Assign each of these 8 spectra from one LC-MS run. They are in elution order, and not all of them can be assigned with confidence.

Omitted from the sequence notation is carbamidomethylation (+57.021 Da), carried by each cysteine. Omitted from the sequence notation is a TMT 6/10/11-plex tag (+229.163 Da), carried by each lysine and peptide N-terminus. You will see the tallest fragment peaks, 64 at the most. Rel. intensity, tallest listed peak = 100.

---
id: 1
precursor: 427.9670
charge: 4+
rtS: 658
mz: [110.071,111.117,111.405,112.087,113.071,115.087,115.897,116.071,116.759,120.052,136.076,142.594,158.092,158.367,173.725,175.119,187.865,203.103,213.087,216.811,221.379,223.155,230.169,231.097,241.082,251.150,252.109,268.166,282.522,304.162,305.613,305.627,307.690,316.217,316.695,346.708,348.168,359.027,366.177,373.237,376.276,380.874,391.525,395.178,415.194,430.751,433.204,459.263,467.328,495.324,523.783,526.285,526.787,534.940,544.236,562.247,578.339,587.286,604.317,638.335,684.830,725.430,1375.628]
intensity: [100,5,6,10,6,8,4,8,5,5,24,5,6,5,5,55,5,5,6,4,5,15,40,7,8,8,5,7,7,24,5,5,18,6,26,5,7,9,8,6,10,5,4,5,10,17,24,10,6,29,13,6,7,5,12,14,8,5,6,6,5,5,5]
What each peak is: no ion series assigned
Proposed sequence: no confident match
Neutral mass: 1707.839 Da

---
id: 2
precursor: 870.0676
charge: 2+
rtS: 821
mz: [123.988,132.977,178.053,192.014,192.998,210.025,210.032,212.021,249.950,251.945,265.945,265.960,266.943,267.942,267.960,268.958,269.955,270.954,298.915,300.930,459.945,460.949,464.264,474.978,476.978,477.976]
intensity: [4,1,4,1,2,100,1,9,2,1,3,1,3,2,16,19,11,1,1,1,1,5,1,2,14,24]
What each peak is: no ion series assigned
Proposed sequence: unassigned
Neutral mass: 1738.121 Da

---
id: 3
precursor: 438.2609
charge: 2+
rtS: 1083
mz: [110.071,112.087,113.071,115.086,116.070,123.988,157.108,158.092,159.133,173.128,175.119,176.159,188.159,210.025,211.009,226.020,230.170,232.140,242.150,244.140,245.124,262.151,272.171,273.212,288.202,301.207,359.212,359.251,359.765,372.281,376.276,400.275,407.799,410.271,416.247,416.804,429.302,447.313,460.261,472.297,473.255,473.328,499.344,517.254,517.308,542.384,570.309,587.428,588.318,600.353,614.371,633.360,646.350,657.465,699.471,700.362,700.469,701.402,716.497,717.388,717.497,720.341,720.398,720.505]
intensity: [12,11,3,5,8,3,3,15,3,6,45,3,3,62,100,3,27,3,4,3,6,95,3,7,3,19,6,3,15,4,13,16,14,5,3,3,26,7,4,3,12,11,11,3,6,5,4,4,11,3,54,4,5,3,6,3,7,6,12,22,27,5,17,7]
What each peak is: no ion series assigned
Proposed sequence: not identified
Neutral mass: 874.507 Da

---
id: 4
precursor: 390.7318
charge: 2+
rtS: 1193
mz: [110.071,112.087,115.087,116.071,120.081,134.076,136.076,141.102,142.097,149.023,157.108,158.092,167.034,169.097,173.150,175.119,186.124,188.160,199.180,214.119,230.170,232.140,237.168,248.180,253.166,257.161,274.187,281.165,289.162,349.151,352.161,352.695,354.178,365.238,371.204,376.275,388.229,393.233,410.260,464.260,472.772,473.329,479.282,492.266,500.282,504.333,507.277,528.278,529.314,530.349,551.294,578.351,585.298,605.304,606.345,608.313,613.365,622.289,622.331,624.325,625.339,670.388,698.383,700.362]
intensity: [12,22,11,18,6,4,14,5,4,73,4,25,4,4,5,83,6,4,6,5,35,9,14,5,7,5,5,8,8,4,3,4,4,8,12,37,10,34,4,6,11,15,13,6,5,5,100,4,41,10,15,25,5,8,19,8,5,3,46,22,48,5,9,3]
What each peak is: no ion series assigned
Proposed sequence: none found
Neutral mass: 779.449 Da

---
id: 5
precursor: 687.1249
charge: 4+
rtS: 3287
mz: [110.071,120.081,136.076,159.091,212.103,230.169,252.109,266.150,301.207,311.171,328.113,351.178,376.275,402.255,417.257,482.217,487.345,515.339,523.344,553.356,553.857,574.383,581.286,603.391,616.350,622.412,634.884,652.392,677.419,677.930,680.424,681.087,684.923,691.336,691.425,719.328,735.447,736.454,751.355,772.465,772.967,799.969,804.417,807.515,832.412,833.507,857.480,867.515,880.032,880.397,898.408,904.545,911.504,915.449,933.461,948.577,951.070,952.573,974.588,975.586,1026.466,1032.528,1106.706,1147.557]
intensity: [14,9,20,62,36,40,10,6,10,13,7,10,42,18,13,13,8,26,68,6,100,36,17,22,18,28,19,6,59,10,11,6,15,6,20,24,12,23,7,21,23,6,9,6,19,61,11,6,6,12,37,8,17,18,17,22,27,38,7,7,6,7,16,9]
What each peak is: no ion series assigned
Proposed sequence: none found
Neutral mass: 2744.470 Da

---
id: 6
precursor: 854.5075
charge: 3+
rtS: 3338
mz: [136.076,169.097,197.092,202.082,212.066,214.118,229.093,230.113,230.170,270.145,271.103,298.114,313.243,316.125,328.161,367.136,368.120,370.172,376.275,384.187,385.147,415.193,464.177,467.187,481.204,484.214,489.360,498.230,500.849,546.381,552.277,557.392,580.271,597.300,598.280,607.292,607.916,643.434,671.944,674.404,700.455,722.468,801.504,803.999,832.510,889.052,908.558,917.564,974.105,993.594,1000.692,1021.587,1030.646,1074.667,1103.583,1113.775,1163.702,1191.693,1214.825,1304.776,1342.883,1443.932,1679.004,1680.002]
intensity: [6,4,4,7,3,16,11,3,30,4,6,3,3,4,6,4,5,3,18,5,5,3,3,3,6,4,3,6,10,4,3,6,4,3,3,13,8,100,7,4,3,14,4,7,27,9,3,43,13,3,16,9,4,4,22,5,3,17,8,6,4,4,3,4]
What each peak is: no ion series assigned
Proposed sequence: no reliable match
Neutral mass: 2560.501 Da

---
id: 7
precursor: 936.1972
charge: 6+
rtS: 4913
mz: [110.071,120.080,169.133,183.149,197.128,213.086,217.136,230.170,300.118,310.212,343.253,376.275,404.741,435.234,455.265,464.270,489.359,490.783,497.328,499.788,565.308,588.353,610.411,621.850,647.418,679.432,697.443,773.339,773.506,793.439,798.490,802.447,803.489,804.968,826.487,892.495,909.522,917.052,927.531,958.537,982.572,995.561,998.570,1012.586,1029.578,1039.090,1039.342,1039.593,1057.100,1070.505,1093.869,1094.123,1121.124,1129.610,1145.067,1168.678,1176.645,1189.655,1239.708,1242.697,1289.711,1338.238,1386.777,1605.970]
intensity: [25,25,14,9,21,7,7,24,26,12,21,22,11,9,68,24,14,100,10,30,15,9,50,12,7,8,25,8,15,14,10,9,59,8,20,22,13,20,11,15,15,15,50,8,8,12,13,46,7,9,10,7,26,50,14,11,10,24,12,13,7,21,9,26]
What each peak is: no ion series assigned
Proposed sequence: none found
Neutral mass: 5611.140 Da

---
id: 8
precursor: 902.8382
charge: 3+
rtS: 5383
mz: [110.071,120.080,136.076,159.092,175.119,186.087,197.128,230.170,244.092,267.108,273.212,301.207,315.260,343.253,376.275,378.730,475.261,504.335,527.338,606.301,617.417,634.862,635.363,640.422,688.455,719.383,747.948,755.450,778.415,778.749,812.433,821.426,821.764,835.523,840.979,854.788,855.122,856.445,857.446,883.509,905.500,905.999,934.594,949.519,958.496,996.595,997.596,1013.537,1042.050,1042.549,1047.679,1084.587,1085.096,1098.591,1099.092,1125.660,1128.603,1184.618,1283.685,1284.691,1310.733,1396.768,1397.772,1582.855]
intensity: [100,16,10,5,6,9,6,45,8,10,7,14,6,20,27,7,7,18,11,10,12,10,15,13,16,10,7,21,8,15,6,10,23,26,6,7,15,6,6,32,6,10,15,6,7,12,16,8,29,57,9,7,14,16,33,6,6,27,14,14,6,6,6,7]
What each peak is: no ion series assigned
Proposed sequence: no reliable match
Neutral mass: 2705.493 Da

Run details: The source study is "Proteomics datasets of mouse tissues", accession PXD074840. Sampled organism(s): Mus musculus. Sample details: strain: C57BL/6N; sex: male and female mixed in TMT set. Enzyme: trypsin. Fragmentation by HCD; spectra measured on Orbitrap Exploris 240.